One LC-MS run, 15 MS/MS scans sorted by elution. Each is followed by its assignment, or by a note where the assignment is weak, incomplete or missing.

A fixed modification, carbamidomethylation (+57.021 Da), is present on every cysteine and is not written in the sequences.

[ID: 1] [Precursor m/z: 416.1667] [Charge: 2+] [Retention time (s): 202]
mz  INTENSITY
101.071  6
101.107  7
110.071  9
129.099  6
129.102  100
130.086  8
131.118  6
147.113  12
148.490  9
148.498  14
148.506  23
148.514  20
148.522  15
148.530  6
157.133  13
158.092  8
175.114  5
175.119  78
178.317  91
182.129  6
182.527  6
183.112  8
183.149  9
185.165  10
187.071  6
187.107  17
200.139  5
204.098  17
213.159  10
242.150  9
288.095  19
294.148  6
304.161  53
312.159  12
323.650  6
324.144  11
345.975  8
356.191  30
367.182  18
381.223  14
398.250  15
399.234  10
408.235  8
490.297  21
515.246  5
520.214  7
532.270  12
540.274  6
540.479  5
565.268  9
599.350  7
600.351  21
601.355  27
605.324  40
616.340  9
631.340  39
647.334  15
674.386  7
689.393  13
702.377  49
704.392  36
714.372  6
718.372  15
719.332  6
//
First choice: no confident match

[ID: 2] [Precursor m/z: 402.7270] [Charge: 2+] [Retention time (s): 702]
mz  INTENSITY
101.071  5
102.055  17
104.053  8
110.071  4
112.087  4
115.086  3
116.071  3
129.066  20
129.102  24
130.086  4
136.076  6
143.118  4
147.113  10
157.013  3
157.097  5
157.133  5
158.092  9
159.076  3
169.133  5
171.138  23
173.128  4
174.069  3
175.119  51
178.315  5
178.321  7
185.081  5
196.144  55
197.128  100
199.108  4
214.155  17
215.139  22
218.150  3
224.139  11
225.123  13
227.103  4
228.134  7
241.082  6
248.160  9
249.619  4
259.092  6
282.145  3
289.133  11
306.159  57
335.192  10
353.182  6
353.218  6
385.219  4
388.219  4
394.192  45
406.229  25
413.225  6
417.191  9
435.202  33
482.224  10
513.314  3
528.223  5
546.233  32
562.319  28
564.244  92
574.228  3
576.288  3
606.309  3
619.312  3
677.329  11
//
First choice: EIGVASTK (prob. 0.90)
Explained peaks:
y6: 562.319
y4: 406.229
y1-H2O: 129.102
a2: 215.139
a1: 102.055
b2-H2O: 225.123
y1: 147.113
y3: 335.192
y2: 248.160
y4-H2O: 388.219
y1-NH3: 130.086
b3-H2O: 282.145

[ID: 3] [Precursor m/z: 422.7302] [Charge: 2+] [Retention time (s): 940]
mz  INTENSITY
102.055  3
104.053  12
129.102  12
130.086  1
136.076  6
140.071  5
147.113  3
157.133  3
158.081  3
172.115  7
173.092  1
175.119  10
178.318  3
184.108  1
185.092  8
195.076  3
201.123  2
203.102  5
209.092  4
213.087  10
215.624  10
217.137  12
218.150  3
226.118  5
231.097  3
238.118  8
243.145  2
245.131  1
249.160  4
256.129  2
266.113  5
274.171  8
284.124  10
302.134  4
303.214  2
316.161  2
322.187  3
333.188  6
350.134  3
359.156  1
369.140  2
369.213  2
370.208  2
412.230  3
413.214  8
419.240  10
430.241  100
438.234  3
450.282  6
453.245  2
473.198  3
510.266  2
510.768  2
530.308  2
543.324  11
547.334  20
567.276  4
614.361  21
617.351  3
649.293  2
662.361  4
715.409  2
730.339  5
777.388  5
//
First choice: ETALPTGR (prob. 0.55); or ETALPSAR (prob. 0.35)
The evidence is split between these peptides.
Explained peaks, taking the likeliest candidate:
y4: 430.241
y6: 614.361
y5: 543.324
b3-H2O: 284.124
y4++: 215.624
b2-H2O: 213.087
y1: 175.119
y4-NH3: 413.214
internal PTG-H2O: 238.118
y3: 333.188
a2: 203.102
b3: 302.134
y4-H2O: 412.230
b2: 231.097
a1: 102.055
internal PTG: 256.129
internal LPTG: 369.213
y7: 715.409
y3-NH3: 316.161
internal TA: 173.092
Likely co-fragmented peptide: MINKDDPFRK, 3+, precursor 421.89. Ions: y1 147.113, b2 245.131, y2 303.214, y3 450.282, y4 547.334, y5 662.361, y6 777.388

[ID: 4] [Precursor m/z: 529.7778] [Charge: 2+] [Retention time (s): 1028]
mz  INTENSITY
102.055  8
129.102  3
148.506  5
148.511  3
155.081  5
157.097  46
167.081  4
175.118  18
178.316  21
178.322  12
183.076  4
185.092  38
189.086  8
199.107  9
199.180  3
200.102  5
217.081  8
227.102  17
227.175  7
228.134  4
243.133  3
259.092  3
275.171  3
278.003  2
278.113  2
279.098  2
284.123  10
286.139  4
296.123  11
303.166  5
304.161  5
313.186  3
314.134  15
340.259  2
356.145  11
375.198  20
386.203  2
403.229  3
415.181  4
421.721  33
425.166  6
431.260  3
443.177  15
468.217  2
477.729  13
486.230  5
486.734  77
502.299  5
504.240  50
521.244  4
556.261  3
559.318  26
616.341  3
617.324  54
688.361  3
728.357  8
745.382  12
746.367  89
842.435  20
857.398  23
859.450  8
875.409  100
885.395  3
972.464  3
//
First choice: QAILEEAER (prob. 0.60); or QAIELEAER (prob. 0.30)
These differ by one swap of neighbours.
Explained peaks, taking the likeliest candidate:
y6: 746.367
y4: 504.240
y3: 375.198
y1: 175.118
y6-H2O: 728.357
y7: 859.450
Imm-E: 102.055
b2: 200.102
y4-H2O: 486.230
y2: 304.161
b2-NH3: 183.076
b3: 313.186

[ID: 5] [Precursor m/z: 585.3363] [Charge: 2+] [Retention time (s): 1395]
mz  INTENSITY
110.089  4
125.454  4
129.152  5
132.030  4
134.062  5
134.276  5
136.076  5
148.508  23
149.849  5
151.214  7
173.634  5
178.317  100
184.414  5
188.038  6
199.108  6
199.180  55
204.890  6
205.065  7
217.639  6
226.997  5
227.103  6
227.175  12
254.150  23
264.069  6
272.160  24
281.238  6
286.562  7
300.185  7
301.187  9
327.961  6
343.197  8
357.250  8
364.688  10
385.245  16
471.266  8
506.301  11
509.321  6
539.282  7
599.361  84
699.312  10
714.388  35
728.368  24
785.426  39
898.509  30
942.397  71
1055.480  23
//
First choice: ASILADPAGARK (prob. 0.90)
Explained peaks:
y6: 599.361
y8: 785.426
y7: 714.388
y9: 898.509
b3: 272.160
b3-H2O: 254.150
b4: 385.245
y10++: 506.301
a4: 357.250
y6++: 300.185

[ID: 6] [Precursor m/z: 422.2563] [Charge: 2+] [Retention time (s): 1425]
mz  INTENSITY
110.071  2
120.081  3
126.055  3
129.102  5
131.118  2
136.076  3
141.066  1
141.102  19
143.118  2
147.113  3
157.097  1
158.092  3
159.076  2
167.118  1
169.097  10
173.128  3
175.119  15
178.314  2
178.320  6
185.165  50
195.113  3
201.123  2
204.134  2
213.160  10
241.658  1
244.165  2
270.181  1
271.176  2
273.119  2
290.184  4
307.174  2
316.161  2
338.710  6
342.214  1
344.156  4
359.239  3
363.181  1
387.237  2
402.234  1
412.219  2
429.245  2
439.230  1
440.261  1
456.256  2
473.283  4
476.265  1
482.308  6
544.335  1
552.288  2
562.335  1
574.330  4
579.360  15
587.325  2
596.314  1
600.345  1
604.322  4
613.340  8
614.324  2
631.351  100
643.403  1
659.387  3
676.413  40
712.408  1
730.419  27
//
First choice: IVGTNALR (prob. 0.98)
Explained peaks:
y6: 631.351
a2: 185.165
y7: 730.419
y1: 175.119
b2: 213.160
y6-H2O: 613.340
internal VG-CO: 129.102
y5: 574.330
internal GTNA: 344.156
y4: 473.283
y3: 359.239
y1-NH3: 158.092
y6-NH3: 614.324
y2-NH3: 271.176
internal GTN: 273.119
y4-NH3: 456.256
internal GT: 159.076
y6-H2O++: 307.174
y3-NH3: 342.214
b3: 270.181
y7-H2O: 712.408
internal GT-H2O: 141.066
internal VG: 157.097

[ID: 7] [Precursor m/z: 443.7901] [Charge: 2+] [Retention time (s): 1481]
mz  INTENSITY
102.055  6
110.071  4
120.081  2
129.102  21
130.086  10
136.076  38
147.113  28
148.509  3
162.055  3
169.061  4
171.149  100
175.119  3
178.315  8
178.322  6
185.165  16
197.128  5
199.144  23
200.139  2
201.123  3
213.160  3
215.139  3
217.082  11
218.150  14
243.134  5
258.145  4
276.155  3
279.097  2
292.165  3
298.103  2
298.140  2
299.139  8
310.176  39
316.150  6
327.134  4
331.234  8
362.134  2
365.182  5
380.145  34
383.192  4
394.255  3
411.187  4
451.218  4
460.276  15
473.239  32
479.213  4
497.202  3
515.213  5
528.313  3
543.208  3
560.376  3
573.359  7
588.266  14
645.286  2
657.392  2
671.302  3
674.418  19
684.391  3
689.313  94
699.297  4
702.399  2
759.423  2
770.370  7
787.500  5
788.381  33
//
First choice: no peptide assigned
A peptide near this m/z would explain some peaks: EGEIEIAK, 2+, precursor 444.74. Ions: y1 147.113, y2 218.150, y3 331.234, y4 460.276, y5 573.359, y6 702.399, y7 759.423

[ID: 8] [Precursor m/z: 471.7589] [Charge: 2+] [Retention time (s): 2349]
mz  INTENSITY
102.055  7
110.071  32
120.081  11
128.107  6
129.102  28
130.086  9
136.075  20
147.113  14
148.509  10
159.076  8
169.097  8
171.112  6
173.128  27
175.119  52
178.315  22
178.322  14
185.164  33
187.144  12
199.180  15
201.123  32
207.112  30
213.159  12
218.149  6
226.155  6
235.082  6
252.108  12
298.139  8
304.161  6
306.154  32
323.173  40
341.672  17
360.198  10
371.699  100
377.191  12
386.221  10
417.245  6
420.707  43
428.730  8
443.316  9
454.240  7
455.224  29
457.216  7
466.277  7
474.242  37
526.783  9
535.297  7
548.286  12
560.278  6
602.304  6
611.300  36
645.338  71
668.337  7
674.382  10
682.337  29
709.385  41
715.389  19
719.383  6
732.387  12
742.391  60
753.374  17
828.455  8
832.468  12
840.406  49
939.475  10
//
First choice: VTPPMIER (prob. 0.95)
Explained peaks:
y6++: 371.699
y5: 645.338
y6: 742.391
y1: 175.119
y5++: 323.173
b2: 201.123
a2: 173.128
y4: 548.286
Imm-E: 102.055
y3: 417.245
y2: 304.161

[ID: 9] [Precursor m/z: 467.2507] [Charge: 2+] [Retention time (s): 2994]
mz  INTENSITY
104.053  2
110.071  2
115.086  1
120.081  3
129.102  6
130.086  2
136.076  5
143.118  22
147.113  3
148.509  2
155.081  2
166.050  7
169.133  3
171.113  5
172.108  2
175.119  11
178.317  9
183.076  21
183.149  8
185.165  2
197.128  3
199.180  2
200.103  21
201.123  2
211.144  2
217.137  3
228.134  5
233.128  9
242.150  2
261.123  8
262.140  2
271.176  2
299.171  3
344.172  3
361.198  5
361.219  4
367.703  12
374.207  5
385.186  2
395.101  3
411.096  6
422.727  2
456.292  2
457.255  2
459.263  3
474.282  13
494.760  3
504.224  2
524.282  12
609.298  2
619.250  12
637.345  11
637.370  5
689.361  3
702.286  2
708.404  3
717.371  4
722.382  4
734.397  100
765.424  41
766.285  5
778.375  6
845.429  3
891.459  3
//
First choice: AQPYLWR (prob. 0.90)
Explained peaks:
y5: 734.397
b2-NH3: 183.076
b2: 200.103
y3: 474.282
y5++: 367.703
y4: 637.345
y1: 175.119
internal PY-CO: 233.128
internal PY: 261.123
internal PYL: 374.207
Imm-Y: 136.076
y2: 361.198
y5-NH3: 717.371
y2-NH3: 344.172
y6-NH3: 845.429
y3-NH3: 457.255
a2: 172.108
Likely co-fragmented peptide: MRTDDM[Oxidation]LPICDKLDK, 4+, precursor 467.48. Ions: y1 147.113, y2 262.140, b4 504.224, b5 619.250, b6 766.285, y6 778.375, y7 891.459

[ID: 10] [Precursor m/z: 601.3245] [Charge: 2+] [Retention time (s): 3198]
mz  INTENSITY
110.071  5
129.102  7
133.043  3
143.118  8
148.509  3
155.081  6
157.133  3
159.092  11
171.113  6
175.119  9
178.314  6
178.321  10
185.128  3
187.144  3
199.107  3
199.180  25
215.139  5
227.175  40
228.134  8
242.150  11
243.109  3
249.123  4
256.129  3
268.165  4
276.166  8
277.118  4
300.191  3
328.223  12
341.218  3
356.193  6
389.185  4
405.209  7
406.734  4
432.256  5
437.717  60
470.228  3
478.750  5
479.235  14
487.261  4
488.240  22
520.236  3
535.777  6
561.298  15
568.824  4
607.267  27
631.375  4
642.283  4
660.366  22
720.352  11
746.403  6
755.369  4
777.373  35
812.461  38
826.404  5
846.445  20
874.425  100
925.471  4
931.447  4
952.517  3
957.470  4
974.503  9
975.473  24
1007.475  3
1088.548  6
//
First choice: LLTPGISDETR (prob. 0.99)
Explained peaks:
y8: 874.425
y8++: 437.717
b2: 227.175
y7: 777.373
y5: 607.267
a2: 199.180
y9: 975.473
y9++: 488.240
y9-H2O++: 479.235
b3: 328.223
y6: 720.352
y1: 175.119
y2: 276.166
internal GI-CO: 143.118
y3: 405.209
internal GI: 171.113
y10: 1088.548
y10-H2O++: 535.777
internal PG: 155.081
internal LT: 215.139
internal PGI: 268.165
y9-H2O: 957.470
y4: 520.236
internal LT-CO: 187.144
internal TP: 199.107
internal TPG: 256.129

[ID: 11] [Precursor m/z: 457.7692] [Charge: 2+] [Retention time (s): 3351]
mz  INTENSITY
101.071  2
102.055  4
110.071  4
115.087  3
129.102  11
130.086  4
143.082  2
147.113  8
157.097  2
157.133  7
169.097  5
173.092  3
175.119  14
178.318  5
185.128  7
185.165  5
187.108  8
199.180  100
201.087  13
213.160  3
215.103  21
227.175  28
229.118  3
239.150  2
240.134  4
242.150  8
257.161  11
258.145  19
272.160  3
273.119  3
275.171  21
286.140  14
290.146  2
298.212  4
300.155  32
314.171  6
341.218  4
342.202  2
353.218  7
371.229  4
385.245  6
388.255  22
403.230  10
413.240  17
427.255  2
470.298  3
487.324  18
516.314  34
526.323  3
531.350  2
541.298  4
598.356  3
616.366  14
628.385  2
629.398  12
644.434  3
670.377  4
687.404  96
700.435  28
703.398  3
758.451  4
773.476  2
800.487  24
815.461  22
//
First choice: VDAILIDR (prob. 0.98)
Explained peaks:
y4: 516.314
internal DAI: 300.155
y6: 700.435
y7: 815.461
b2: 215.103
a3: 258.145
internal DAIL: 413.240
b3: 286.140
y1: 175.119
y5: 629.398
y3: 403.230
a2: 187.108
internal AIL: 298.212
y2-NH3: 273.119
internal LID: 342.202
y2: 290.146

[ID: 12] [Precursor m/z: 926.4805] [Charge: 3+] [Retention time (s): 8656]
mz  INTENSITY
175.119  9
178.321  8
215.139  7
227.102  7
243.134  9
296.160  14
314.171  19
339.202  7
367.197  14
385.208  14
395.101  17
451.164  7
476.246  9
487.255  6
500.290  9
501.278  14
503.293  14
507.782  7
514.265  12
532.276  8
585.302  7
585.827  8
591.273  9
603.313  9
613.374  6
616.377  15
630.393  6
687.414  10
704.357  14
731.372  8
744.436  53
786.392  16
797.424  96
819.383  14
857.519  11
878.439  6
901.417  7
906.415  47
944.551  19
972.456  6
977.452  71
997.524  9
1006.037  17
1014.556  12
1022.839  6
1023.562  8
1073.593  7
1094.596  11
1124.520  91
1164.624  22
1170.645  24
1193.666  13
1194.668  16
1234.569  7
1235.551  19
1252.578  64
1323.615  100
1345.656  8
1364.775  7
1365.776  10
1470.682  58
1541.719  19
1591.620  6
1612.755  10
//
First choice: no reliable match

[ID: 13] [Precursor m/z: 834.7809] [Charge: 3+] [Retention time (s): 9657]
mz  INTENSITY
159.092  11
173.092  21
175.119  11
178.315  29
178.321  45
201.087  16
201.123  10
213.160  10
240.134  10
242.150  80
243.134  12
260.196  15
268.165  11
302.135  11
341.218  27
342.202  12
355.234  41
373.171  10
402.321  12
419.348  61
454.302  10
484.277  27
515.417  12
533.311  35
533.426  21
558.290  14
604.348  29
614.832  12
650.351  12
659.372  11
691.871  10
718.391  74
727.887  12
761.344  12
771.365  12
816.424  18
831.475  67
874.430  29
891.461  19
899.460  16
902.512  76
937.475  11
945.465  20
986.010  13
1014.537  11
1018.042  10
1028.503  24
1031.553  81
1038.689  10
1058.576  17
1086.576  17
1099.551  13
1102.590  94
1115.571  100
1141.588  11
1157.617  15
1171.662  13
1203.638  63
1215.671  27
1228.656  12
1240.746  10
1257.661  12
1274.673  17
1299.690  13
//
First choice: VVVEKPFGSDLQTAEALNACLLK (prob. 0.90)
Explained peaks:
y10: 1102.590
y9: 1031.553
y8: 902.512
y6: 718.391
y7: 831.475
y11: 1203.638
y4: 533.311
y5: 604.348
y2: 260.196
b12: 1299.690
b12++: 650.351
y9-NH3: 1014.537
internal TAE: 302.135
internal GSDL: 373.171
b13-H2O++: 691.871

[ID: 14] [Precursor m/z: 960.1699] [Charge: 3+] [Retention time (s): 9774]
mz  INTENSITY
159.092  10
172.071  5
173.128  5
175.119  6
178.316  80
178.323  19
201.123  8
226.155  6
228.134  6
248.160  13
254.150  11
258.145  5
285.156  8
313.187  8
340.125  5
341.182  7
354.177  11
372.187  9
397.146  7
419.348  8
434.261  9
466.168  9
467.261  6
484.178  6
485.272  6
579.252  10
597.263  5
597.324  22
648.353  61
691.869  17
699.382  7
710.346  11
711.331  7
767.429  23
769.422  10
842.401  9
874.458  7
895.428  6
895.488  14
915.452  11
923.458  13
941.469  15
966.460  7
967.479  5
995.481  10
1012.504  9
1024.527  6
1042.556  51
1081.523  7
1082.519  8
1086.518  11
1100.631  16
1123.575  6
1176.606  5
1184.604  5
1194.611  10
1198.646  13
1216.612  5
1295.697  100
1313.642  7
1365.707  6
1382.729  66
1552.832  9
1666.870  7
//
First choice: ENGGGSIINVASINGISPGVFQGIYSVTK (prob. 0.99)
Explained peaks:
y12: 1295.697
y13: 1382.729
y12++: 648.353
y9: 1042.556
y7: 767.429
y5: 597.324
y13++: 691.869
b10: 941.469
y8: 895.488
y11: 1198.646
b10-H2O: 923.458
y2: 248.160
b8-H2O: 710.346
internal PGV: 254.150
b13-H2O: 1194.611
b11-NH3: 995.481
internal NVAS: 372.187
y15: 1552.832
b11: 1012.504
y4: 434.261
b9: 842.401
b12-NH3: 1082.519
internal NVA: 285.156
internal SI: 201.123
b8-NH3: 711.331
b5-H2O: 397.146
y16: 1666.870
b12-H2O: 1081.523
internal SPGV: 341.182
internal IN: 228.134
y13-NH3: 1365.707
b6-H2O: 484.178
internal GSI: 258.145
internal NG: 172.071
b4-H2O: 340.125
internal SI-CO: 173.128
b7-H2O: 597.263

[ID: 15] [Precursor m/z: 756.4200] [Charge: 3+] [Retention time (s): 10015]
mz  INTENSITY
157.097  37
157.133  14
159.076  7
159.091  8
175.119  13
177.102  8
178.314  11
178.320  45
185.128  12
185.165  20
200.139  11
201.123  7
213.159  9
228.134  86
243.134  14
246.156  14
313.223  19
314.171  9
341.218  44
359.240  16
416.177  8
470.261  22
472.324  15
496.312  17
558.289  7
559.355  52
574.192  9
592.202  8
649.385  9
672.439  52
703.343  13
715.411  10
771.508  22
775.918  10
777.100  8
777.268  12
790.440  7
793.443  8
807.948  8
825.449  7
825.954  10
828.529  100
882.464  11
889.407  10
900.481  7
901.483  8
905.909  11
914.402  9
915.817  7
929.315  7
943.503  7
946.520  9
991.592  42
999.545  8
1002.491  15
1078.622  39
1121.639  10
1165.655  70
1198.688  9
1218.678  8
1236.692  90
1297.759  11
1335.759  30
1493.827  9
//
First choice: no peptide assigned

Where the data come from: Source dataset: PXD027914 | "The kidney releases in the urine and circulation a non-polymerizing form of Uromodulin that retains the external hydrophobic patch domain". Protease: trypsin. Fragmented by HCD.